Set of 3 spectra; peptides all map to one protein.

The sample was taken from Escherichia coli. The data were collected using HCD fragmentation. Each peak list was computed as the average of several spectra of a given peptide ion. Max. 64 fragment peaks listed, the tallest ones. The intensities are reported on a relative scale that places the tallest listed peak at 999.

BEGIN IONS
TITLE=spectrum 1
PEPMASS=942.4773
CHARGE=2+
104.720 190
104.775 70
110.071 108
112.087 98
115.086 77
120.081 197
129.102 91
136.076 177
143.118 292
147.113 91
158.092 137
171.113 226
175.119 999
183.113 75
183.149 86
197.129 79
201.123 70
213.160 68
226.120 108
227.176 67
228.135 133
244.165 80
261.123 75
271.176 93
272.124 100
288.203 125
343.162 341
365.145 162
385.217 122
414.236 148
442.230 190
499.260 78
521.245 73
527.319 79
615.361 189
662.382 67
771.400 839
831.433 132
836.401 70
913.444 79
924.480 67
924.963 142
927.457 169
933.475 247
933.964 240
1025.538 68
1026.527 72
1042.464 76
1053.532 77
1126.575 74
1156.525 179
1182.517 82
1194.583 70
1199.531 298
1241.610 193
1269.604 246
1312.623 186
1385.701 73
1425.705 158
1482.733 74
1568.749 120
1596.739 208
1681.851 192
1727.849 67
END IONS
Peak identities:
175.119	y(1) +R
288.203	y(2) +I
615.361	y(5) +VNN
831.433	y(7) +SE
1194.583	y(10) +SFE
171.113	b(2) +GL
228.135	b(3) +G
365.145	b(4) +D(na)
924.480	b(9)
1053.532	b(10) +E
1269.604	b(12) +SE
1482.733	b(14) +VN
1596.739	b(15) +N
158.092	y(1)-17
271.176	y(2)-17
385.217	y(3)-17
499.260	y(4)-17
143.118	a(2)
1025.538	a(10)
1241.610	a(12)
1568.749	a(15)
933.475	p-18^2
933.964	p-17^2
183.113	IS-18 internal
201.123	IS internal
213.160	VL internal
227.176	LI internal
343.162	EVN internal
112.087	immonium R-17
120.081	immonium F
1026.527	a(10) iso1
Assignment: GLGDVLISFESEVNNIR with a sodium ion in place of a proton (+21.982 Da) (unlocalised) [99%]

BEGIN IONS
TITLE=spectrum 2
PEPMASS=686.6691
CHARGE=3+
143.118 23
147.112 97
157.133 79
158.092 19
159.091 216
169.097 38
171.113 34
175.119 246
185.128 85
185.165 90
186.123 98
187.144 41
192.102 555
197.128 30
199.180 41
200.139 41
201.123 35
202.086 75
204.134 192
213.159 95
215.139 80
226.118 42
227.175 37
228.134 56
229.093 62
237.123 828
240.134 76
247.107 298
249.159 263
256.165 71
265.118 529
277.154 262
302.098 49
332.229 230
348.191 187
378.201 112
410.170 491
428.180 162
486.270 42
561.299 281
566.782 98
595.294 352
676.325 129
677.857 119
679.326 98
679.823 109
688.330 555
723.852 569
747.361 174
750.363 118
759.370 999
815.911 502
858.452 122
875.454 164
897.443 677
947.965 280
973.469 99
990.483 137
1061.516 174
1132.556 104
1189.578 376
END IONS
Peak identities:
147.112	y(1) +K
204.134	y(2) +G
332.229	y(3) +K
561.299	y(6) +GGD
676.325	y(7) +D
747.361	y(8) +A
875.454	y(9) +K
990.483	y(10) +D
1061.516	y(11) +A
1132.556	y(12) +A
566.782	y(12)^2
1189.578	y(13) +G
595.294	y(13)^2
688.330	y(14)^2 +W
723.852	y(15)^2 +A
759.370	y(16)^2 +A
815.911	y(17)^2 +L
897.443	y(18)^2 +Y
947.965	y(19)^2 +T
265.118	b(2) +YT
428.180	b(3) +Y
186.123	y(2)-18
486.270	y(5)-18
679.326	y(14)-18^2
679.823	y(14)-17^2
750.363	y(16)-18^2
247.107	b(2)-18
410.170	b(3)-18
237.123	a(2)
157.133	LA-28 internal
185.128	LA internal
200.139	KA internal
249.159	YL-28 internal
256.165	LAA internal
277.154	YL internal
348.191	YLA internal
378.201	TYL internal
159.091	immonium W
Assignment: YTYLAAWGAADKADGGDKGK [99%]

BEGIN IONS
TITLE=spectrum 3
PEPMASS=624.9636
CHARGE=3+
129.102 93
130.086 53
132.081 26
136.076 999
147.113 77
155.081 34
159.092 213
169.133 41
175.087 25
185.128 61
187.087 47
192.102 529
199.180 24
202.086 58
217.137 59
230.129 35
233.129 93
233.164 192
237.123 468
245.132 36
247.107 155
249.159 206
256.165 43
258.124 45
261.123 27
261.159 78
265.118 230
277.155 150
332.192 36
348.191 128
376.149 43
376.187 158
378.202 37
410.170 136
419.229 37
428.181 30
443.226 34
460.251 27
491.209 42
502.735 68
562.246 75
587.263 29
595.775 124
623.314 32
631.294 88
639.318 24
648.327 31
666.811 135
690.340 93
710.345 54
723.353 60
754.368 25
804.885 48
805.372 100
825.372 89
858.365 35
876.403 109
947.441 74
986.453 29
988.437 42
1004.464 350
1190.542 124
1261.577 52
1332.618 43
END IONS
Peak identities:
147.113	y(1) +K
491.209	y(5)
562.246	y(6) +A
690.340	y(7) +K
805.372	y(8) +D
876.403	y(9) +A
947.441	y(10) +A
1004.464	y(11) +G
502.735	y(11)^2
1190.542	y(12) +W
595.775	y(12)^2
1261.577	y(13) +A
631.294	y(13)^2
1332.618	y(14) +A
666.811	y(14)^2
723.353	y(15)^2 +L
804.885	y(16)^2 +Y
265.118	b(2) +YT
428.181	b(3) +Y
129.102	y(1)-18
130.086	y(1)-17
986.453	y(11)-18
587.263	y(12)-17^2
247.107	b(2)-18
410.170	b(3)-18
237.123	a(2)
185.128	LA internal
230.129	AW-28 internal
249.159	YL-28 internal
256.165	LAA internal
258.124	AW internal
277.155	YL internal
348.191	YLA internal
378.202	TYL internal
419.229	YLAA internal
136.076	immonium Y
159.092	immonium W
Assignment: YTYLAAWGAADKADGGDK [99%]

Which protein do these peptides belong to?
Thiosulfate-binding protein (cysP, P16700).

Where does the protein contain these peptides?
YTYLAAWGAADKADGGDK (160-177), YTYLAAWGAADKADGGDKGK (160-179), GLGDVLISFESEVNNIR (209-225).

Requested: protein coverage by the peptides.
37 of 338 residues, which is 11%.